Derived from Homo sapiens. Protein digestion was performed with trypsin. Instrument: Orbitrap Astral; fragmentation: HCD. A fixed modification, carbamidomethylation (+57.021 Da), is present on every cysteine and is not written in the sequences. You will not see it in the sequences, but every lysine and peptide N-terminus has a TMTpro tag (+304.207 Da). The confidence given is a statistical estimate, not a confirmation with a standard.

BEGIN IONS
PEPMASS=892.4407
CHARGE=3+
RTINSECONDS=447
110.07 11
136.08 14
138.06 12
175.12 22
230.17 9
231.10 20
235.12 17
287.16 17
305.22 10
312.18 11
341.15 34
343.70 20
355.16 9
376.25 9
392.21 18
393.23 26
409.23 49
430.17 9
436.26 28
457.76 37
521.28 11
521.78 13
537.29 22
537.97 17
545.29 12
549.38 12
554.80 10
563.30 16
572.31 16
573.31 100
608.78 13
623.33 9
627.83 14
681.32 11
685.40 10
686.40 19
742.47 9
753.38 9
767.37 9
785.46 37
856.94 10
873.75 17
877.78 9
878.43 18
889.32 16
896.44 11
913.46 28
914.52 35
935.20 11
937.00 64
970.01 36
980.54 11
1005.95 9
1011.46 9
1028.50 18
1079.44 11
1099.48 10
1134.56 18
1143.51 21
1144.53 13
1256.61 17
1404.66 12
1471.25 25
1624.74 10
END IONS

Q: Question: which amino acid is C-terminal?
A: Arginine, symbol R.

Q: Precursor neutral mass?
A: Neutral mass: 2674.300 Da; formula: (m/z − 1.00728) × 3.

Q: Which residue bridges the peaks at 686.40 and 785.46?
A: A difference of 99.06 is observed; it matches valine (V), residue mass 99.07.

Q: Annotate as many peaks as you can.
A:
175.12 → y1 +R
312.18 → y2 +H
409.23 → y3 +P
537.29 → y4 +Q
913.46 → y7 +QTF
1028.50 → y8 +D
1143.51 → y9 +D
1256.61 → y10 +I
436.26 → b1 +M
573.31 → b2 +H
287.16 → b2^2
686.40 → b3 +I
343.70 → b3^2
785.46 → b4 +V
393.23 → b4^2
914.52 → b5 +E
457.76 → b5^2
521.78 → b6^2 +Q
572.31 → b7^2 +T
392.21 → y3-NH3
896.44 → y7-NH3
1011.46 → y8-NH3
563.30 → b7-H2O^2
627.83 → b8-H2O^2
231.10 → internal-TE
235.12 → internal-PH
110.07 → imm. H

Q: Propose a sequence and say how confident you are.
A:
1. MHIVEQTEFIDDQTFQPHR, very strong, 99%

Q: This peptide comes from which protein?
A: Rho GTPase-activating protein 35 (ARHGAP35, Q9NRY4), residues 91 to 109.

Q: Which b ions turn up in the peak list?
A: b1, b2, b3, b4, b5, b6 and b7.

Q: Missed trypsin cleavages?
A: None.

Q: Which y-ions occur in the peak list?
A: y1, y2, y3, y4, y7, y8, y9 and y10.